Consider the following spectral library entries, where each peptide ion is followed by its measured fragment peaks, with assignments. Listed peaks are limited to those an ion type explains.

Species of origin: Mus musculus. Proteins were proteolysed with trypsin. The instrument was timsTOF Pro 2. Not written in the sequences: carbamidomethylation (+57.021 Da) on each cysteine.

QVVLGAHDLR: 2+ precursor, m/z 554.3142
> 266.12: 9 [int GAH]
> 271.17: 4 [y2-NH3]
> 288.20: 53 [y2]
> 306.16: 6 [y5++]
> 309.19: 27 [b3-H2O]
> 327.20: 11 [b3]
> 381.15: 13 [int GAHD]
> 401.71: 4 [b8-H2O++]
> 403.22: 8 [y3]
> 422.27: 6 [b4-H2O]
> 479.29: 6 [b5-H2O]
> 523.26: 10 [y4-NH3]
> 540.29: 24 [y4]
> 545.31: 6 [p-H2O++]
> 545.81: 7 [p-NH3++]
> 611.33: 18 [y5]
> 651.32: 12 [y6-NH3]
> 668.35: 100 [y6]
> 764.40: 9 [y7-NH3]
> 781.43: 81 [y7]
> 802.43: 8 [b8-H2O]
> 803.40: 5 [b8-NH3]
> 820.43: 4 [b8]
> 880.50: 84 [y8]
> 979.55: 5 [y9]
ID confidence: almost certain, 99%

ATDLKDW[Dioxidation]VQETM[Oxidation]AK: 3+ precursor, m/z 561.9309
> 201.13: 29 [y2-NH3]
> 218.15: 22 [y2]
> 233.62: 36 [y4++]
> 365.18: 100 [y3]
> 466.23: 84 [y4]
> 531.27: 90 [y5-CH4SO]
> 575.28: 26 [int LKDW[Dioxidation]]
> 577.26: 40 [y5-H2O]
> 595.28: 91 [y5]
> 642.31: 48 [y10++]
> 644.31: 34 [b6]
> 690.33: 41 [y11-NH3++]
> 698.83: 25 [y11++]
> 706.30: 39 [y6-NH3]
> 723.33: 31 [y6]
> 756.36: 22 [y12++]
> 862.40: 57 [b7]
> 961.48: 44 [b8]
ID confidence: highly likely, 85%

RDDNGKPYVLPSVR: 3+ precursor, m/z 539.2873
> 233.13: 18 [int PY-CO]
> 255.10: 9 [b2-NH3]
> 261.12: 37 [int PY]
> 284.16: 10 [int PSV]
> 334.65: 5 [b6-H2O++]
> 335.15: 23 [b6-NH3++]
> 360.19: 9 [int PYV]
> 370.14: 5 [b3-NH3]
> 387.16: 52 [b3]
> 392.19: 11 [b7++]
> 440.26: 6 [y4-H2O]
> 441.24: 37 [y4-NH3]
> 458.27: 91 [y4]
> 473.21: 5 [a4]
> 473.72: 10 [b8++]
> 484.17: 10 [b4-NH3]
> 488.29: 12 [int KPYV]
> 501.20: 37 [b4]
> 530.23: 28 [a5]
> 541.20: 31 [b5-NH3]
> 558.23: 44 [b5]
> 571.35: 48 [y5]
> 669.29: 13 [b6-NH3]
> 670.42: 80 [y6]
> 686.32: 100 [b6]
> 833.49: 52 [y7]
> 918.44: 5 [a8]
> 930.54: 76 [y8]
> 946.43: 7 [b8]
ID confidence: almost certain, 99%